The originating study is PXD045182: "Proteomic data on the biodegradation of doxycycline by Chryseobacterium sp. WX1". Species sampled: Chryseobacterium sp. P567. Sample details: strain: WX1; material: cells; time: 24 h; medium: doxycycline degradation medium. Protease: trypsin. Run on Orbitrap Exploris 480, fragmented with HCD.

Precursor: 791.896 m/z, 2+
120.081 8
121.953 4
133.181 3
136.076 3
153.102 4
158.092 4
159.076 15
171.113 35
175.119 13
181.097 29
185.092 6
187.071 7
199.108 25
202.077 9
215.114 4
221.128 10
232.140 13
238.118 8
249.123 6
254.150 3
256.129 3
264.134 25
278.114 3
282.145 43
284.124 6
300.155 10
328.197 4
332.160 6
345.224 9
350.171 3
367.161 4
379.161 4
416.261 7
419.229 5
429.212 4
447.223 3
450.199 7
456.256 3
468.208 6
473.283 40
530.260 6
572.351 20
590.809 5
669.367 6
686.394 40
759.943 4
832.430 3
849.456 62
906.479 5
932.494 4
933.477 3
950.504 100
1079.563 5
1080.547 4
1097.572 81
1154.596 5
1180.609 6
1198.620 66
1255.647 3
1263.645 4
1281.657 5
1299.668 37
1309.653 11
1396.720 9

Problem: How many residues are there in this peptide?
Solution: 15 amino acid residues.

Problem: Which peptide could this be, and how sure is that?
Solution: DAPTTFTYNVGALGR, probability 99%

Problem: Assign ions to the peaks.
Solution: y1 (175.12) | y2 (232.14) | y3 (345.22) | y4 (416.26) | y5 (473.28) | y6 (572.35) | y7 (686.39) | y8 (849.46) | y9 (950.50) | y10 (1097.57) | y11 (1198.62) | y12 (1299.67) | y13 (1396.72) | b2 (187.07) | b3 (284.12) | y1-NH3 (158.09) | y2-NH3 (215.11) | y3-NH3 (328.20) | y5-NH3 (456.26) | y7-NH3 (669.37) | y8-NH3 (832.43) | y9-H2O (932.49) | y9-NH3 (933.48) | y10-H2O (1079.56) | y10-NH3 (1080.55) | y11-H2O (1180.61) | y11-H2O²⁺ (590.81) | y12-H2O (1281.66) | b4-H2O (367.16) | b5-H2O (468.21) | a2 (159.08) | a3 (256.13) | int. LG (171.11) | int. PT-H2O (181.10) | int. PT (199.11) | int. TF-CO (221.13) | int. TF (249.12) | int. YN (278.11) | int. PTT-H2O (282.15) | int. PTT (300.16) | int. TTF-H2O (332.16) | int. TTF (350.17) | int. TYN (379.16) | int. PTTF (447.22) | imm(F) (120.08) | imm(Y) (136.08)

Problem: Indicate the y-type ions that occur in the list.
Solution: y1, y2, y3, y4, y5, y6, y7, y8, y9, y10, y11, y12 and y13.

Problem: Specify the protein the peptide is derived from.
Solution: Uncharacterized protein (EG352_11610, A0A1Z3W4I5, Chryseobacterium indologenes), residues 78 to 92; the same sequence is also encoded elsewhere (other genes: 1).

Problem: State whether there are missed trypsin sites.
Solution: Zero.

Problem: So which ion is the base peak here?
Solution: m/z 950.504 is labelled y9, which refers to the last 9 residues (TYNVGALGR), charge 1+.